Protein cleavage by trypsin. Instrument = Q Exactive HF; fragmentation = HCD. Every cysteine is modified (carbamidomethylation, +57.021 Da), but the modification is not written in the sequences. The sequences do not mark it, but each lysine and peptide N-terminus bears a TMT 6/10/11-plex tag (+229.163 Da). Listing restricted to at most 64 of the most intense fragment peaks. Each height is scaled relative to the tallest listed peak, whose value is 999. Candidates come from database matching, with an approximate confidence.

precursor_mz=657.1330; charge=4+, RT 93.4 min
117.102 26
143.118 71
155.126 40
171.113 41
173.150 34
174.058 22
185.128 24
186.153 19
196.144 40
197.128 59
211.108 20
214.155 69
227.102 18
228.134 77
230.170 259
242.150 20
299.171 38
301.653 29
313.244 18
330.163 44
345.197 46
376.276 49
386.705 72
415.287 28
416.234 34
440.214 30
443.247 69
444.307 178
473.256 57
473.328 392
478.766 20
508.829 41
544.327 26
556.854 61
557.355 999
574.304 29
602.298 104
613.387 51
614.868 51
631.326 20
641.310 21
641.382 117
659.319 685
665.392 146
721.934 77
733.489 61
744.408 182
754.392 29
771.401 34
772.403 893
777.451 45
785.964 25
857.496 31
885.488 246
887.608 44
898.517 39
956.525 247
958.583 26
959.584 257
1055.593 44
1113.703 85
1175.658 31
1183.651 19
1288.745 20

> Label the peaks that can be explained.
376.276 (y1), 473.328 (y2), 887.608 (y4), 444.307 (y4++), 508.829 (y5++), 1113.703 (y6), 557.355 (y6++), 614.868 (y7++), 665.392 (y8++), 721.934 (y9++), 785.964 (y10++), 345.197 (b1), 416.234 (b2), 473.256 (b3), 602.298 (b4), 659.319 (b5), 772.403 (b6), 885.488 (b7), 956.525 (b8), 1055.593 (b9), 1183.651 (b10), 777.451 (y10-NH3++), 641.310 (b5-H2O), 754.392 (b6-H2O), 574.304 (a4), 631.326 (a5), 744.408 (a6), 857.496 (a7), 143.118 (int. GL-CO), 171.113 (int. GL), 185.128 (int. LA), 214.155 (int. QI-CO), 227.102 (int. PE), 228.134 (int. VQ), 242.150 (int. QI), 299.171 (int. AVQ), 330.163 (int. ITD), 415.287 (int. GK), 544.327 (int. EGK), 641.382 (int. PEGK), 230.170 (cleaved tag)

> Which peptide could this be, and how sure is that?
#1 DAGEGLLAVQITDPEGKPK (almost certain)